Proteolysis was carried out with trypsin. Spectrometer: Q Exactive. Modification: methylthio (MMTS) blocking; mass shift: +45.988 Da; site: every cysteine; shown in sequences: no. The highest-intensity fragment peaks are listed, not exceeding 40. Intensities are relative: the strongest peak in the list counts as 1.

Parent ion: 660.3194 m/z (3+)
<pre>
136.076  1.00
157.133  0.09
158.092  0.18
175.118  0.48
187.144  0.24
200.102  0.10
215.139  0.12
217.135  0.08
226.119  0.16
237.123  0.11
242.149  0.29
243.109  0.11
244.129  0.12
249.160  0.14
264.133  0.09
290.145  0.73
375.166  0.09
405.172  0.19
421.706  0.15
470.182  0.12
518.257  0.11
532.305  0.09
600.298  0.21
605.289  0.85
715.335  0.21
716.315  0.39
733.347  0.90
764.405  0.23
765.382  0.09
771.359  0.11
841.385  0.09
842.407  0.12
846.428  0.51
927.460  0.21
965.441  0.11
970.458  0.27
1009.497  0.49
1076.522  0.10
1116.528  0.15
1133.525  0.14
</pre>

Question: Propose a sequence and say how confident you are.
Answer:
- DKENIGNAQYLQSLDDR, very high, 99%

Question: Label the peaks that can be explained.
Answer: 136.08 -> immonium Y | 158.09 -> y1-NH3 | 175.12 -> y1 | 200.10 -> int(AQ) | 226.12 -> b2-H2O | 242.15 -> int(LQ) | 243.11 -> int(GNA) | 244.13 -> b2 | 290.15 -> y2 | 405.17 -> y3 | 421.71 -> b8(2+) | 470.18 -> b4-NH3 | 518.26 -> y4 | 600.30 -> b5 | 605.29 -> y5 | 715.34 -> y6-H2O | 716.32 -> y6-NH3 | 733.35 -> y6 | 771.36 -> b7 | 842.41 -> b8 | 846.43 -> y7 | 970.46 -> b9 | 1009.50 -> y8 | 1133.53 -> b10

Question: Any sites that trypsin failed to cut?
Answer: The peptide has 1, after K2.